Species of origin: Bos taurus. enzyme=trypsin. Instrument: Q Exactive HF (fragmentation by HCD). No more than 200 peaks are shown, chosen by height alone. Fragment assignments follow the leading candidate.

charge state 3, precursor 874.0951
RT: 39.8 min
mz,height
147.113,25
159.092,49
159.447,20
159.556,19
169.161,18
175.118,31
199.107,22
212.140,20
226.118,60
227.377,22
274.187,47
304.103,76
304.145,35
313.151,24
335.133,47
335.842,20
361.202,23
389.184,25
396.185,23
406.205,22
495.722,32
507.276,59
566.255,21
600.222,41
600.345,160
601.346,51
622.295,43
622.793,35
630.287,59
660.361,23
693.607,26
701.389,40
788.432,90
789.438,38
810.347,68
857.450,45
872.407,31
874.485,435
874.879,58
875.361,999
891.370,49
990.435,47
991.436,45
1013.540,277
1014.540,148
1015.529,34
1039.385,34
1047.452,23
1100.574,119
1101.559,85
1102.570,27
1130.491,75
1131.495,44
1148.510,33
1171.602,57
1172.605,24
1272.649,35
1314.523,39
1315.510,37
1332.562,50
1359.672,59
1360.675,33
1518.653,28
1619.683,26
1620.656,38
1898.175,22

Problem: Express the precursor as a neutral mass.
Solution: The m/z less the proton mass (1.00728), all multiplied by 3, is 2619.263 Da.

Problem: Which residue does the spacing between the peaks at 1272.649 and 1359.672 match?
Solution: gap=87.023; residue=serine (S); residue mass=87.032

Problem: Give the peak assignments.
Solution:
175.12,y1
274.19,y2
600.35,y5
701.39,y6
788.43,y7
1013.54,y9
507.28,y9++
1100.57,y10
1171.60,y11
1272.65,y12
1359.67,y13
199.11,b2
891.37,b10
990.44,b11
1047.45,b12
1148.51,b13
1130.49,b13-H2O
226.12,PQ internal
313.15,SPQ internal
601.35,y5 isotope
789.44,y7 isotope
991.44,b11 isotope
1014.54,y9 isotope
1131.50,b13-H2O isotope
1172.61,y11 isotope
1360.68,y13 isotope

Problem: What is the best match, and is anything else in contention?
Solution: TPSSSGTDSAVGTLSTASPQSTPTQVR (prob. 0.99)

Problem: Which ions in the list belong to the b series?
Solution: b2, b10, b11, b12 and b13.